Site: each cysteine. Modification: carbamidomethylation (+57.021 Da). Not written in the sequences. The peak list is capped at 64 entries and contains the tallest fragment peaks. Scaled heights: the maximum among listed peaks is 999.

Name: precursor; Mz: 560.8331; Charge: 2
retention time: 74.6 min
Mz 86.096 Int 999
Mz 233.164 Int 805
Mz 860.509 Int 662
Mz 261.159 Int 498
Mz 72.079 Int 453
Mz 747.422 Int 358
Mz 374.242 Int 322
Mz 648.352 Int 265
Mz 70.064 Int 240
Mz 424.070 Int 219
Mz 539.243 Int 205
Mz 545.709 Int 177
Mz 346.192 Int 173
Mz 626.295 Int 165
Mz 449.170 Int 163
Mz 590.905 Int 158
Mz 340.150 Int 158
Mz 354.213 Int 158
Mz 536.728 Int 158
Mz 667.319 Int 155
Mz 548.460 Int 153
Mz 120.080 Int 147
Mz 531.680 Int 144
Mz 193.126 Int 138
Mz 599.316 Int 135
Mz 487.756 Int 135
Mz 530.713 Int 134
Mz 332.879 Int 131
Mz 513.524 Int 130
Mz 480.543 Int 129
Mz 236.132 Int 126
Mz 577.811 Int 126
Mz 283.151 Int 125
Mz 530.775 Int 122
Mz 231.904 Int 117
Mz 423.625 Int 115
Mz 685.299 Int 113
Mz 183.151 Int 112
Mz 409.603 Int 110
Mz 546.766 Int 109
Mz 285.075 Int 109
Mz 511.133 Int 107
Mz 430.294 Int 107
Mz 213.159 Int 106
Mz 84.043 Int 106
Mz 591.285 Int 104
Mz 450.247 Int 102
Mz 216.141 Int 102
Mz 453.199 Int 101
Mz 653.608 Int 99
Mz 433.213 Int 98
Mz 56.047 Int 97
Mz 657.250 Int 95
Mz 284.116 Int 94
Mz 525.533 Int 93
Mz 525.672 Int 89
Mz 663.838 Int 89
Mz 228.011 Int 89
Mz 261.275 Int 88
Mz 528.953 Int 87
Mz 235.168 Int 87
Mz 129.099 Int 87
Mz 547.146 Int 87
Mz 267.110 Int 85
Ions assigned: y6 at 648.352 | y7 +V at 747.422 | y8 +L at 860.509 | b2 +IF at 261.159 | b3 +L at 374.242 | a2 at 233.164 | immonium V at 72.079 | immonium E-H2O at 84.043 | immonium L/I at 86.096 | immonium F at 120.080
Suggested sequence: IFLVGTLTEK
Reliability: 0.90
Calculated monoisotopic mass: 1119.6540 Da
Share of listed intensity explained: 41%
Bond coverage: 3 of 9
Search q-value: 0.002
From protein: DNA-binding protein (HFX_0278, I3R1A7)
Residues: 50-59
Species: Haloferax mediterranei
Measured neutral mass: 1119.652 Da
Order taken from the database: I1-F2, G5-K10

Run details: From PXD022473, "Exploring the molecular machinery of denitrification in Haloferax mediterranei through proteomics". The sample originates from Haloferax mediterranei ATCC 33500. Recorded for this sample: strain: R-4 (ATCC 33500); material: membrane fraction (detergent micelles); genotype: wild type; treatment: anaerobic with 50 mM nitrate (denitrifying); time: 6 days anaerobic incubation; medium: 20% salt water with 0.5% yeast extract; extract: Triton X-100 solubilised membrane proteins; method: reversed-phase peptide LC, positive ESI QTOF, Auto MS/MS. Proteolysis: trypsin. Method used for fragmentation: CID.